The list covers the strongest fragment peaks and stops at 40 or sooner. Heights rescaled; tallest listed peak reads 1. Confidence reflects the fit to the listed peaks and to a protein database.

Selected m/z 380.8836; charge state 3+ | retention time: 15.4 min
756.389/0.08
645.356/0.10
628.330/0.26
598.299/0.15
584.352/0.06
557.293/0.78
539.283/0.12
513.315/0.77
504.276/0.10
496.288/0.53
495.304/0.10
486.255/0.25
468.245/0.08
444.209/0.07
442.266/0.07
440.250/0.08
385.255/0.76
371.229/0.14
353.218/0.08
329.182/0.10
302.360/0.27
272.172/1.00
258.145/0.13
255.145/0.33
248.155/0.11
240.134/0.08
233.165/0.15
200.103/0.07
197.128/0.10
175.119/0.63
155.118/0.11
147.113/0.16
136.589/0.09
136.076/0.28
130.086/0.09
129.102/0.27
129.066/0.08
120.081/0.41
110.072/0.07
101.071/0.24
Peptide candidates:
* KEIDAAQLPR, probability 99%
Precursor mass error: -0.8 ppm
Matched intensity: 70%
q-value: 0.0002
Labelled peaks:
756.389/0.08 [b7+]
645.356/0.10 [?]
628.330/0.26 [b6+]
598.299/0.15 [?]
584.352/0.06 [y5+]
557.293/0.78 [b5+]
539.283/0.12 [b5-H2O+]
513.315/0.77 [y4+]
504.276/0.10 [?]
496.288/0.53 [y4-NH3+]
495.304/0.10 [y4-H2O+]
486.255/0.25 [b4+]
468.245/0.08 [b4-H2O+]
444.209/0.07 [?]
442.266/0.07 [?]
440.250/0.08 [?]
385.255/0.76 [y3+]
371.229/0.14 [b3+]
353.218/0.08 [b3-H2O+]
329.182/0.10 [?]
302.360/0.27 [?]
272.172/1.00 [y2+]
258.145/0.13 [b2+]
255.145/0.33 [y2-NH3+]
248.155/0.11 [?]
240.134/0.08 [b2-H2O+]
233.165/0.15 [?]
200.103/0.07 [int(AQ)]
197.128/0.10 [?]
175.119/0.63 [y1+]
155.118/0.11 [?]
147.113/0.16 [?]
136.589/0.09 [y2++]
136.076/0.28 [?]
130.086/0.09 [?]
129.102/0.27 [?]
129.066/0.08 [?]
120.081/0.41 [?]
110.072/0.07 [?]
101.071/0.24 [Imm-Q]

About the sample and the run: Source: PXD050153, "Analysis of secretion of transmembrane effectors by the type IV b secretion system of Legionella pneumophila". Taxon: Legionella pneumophila. Cleavage enzyme: trypsin. Instrument and fragmentation method: Q Exactive, HCD.